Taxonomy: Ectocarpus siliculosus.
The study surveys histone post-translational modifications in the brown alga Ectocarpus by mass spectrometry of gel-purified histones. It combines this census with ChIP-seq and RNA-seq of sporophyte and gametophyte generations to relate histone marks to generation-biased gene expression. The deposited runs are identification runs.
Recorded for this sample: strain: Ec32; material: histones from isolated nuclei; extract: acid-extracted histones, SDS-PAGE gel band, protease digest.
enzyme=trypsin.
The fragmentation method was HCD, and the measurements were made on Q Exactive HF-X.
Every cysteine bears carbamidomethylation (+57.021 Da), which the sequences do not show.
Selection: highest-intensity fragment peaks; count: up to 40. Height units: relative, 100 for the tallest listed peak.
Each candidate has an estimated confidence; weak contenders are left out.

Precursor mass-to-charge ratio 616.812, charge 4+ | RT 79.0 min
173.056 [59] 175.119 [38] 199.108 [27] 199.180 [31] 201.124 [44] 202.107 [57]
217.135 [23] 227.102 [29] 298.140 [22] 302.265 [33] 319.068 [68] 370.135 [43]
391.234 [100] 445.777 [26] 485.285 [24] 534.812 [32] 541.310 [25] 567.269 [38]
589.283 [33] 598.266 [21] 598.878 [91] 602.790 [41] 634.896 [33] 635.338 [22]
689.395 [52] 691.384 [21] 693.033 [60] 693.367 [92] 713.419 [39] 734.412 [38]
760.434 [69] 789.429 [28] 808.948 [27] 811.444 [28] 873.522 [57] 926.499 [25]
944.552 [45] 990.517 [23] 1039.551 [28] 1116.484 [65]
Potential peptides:
1. N(+0.98)GGGTPEAYHVAVEHALAGLQPFK: 85%
Elemental formula: C111H166N30O34; Calculated monoisotopic mass: 2463.2183 Da; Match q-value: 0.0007; From protein: BRO1 domain-containing protein (Esi_0017_0013, D7FMH5); Location: 583-606; Species: Ectocarpus siliculosus; Precursor neutral mass: 2463.219 Da
Peak labels:
173.056 [59][b2] 175.119 [38][none] 199.108 [27][none] 199.180 [31][none] 201.124 [44][none] 202.107 [57][none]
217.135 [23][none] 227.102 [29][none] 298.140 [22][internal PEA] 302.265 [33][none] 319.068 [68][none] 370.135 [43][b5-H2O]
391.234 [100][y3] 445.777 [26][none] 485.285 [24][none] 534.812 [32][none] 541.310 [25][y10²⁺] 567.269 [38][none]
589.283 [33][none] 598.266 [21][none] 598.878 [91][none] 602.790 [41][none] 634.896 [33][none] 635.338 [22][none]
689.395 [52][y6] 691.384 [21][none] 693.033 [60][y19³⁺] 693.367 [92][y19³⁺ 13C] 713.419 [39][none] 734.412 [38][none]
760.434 [69][y7] 789.429 [28][none] 808.948 [27][y15²⁺] 811.444 [28][none] 873.522 [57][y8] 926.499 [25][none]
944.552 [45][y9] 990.517 [23][y18²⁺] 1039.551 [28][none] 1116.484 [65][none]